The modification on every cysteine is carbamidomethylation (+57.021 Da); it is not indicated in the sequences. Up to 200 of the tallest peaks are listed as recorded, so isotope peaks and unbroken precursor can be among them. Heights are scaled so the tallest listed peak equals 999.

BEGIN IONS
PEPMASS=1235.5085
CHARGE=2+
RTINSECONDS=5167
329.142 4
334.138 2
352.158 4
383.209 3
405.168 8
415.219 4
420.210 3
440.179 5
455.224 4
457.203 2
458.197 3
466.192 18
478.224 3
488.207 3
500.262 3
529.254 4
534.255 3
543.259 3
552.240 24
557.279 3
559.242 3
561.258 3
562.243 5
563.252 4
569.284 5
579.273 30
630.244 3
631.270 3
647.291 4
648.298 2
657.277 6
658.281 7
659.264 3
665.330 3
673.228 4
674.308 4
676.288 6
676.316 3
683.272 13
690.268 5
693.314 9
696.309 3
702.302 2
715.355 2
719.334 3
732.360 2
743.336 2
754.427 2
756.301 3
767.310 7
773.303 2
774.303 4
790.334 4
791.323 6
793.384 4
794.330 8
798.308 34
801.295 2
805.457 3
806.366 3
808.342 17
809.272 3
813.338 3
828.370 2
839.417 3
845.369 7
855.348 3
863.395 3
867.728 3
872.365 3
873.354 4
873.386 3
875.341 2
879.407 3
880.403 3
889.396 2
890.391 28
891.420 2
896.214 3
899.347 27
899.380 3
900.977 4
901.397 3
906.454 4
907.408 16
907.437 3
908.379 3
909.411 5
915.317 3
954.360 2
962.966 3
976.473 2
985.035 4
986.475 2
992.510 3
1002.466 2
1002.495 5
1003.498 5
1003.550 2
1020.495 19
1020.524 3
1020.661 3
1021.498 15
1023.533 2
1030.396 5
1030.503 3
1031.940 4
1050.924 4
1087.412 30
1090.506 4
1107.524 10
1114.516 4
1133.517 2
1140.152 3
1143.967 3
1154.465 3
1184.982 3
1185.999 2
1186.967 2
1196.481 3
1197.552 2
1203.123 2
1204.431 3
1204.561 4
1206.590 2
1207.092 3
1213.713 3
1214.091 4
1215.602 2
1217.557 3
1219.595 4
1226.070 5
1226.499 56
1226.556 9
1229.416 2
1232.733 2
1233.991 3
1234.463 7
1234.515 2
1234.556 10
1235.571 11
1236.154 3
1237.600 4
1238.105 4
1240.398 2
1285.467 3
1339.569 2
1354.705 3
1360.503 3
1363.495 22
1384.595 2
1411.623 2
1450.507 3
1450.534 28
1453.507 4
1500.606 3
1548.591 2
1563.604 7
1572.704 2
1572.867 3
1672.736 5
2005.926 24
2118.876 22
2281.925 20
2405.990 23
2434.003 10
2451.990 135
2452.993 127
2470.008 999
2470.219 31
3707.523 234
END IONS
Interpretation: TSYNLNDVLSEM[Oxidation]GMTDMFDDR
Match probability: 0.95
Modified residues: oxidation on M12
Elemental formula: C101H156N26O40S3
Error: -4.4 ppm
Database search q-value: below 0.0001
Source protein: Thyroxine-binding globulin (LOC116057263, A0A8D0AXP5)
Measured neutral mass: 2469.002 Da
Residues the ladder does not order: E11-M12, D19-R21
Labelled peaks: 405.168 y3, 552.240 y4, 683.272 y5, 798.308 y6, 899.347 y7, 1030.396 y8, 1087.412 y9, 1363.495 y11, 1450.534 y12, 1563.604 y13, 2118.876 y18, 2281.925 y19, 1184.982 y20(2+), 466.192 b4, 579.273 b5, 693.314 b6, 808.342 b7, 907.408 b8, 1020.495 b9, 1107.524 b10, 1672.736 b15, 773.303 y13-H2O(2+), 1050.924 y18-H2O(2+), 334.138 b3-H2O, 561.258 b5-H2O, 562.243 b5-NH3, 676.288 b6-NH3, 790.334 b7-H2O, 791.323 b7-NH3, 889.396 b8-H2O, 890.391 b8-NH3, 1002.495 b9-H2O, 1090.506 b10-NH3, 1226.499 p-H2O(2+), 2470.008 p, 329.142 int. NDV, 415.219 int. DVLS, 457.203 int. NLND, 478.224 int. SYNL, 1003.498 b9-H2O+i, 1021.498 b9+i

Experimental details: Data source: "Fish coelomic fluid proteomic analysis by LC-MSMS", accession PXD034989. Enzyme used for proteolysis: trypsin. MS used: timsTOF Pro.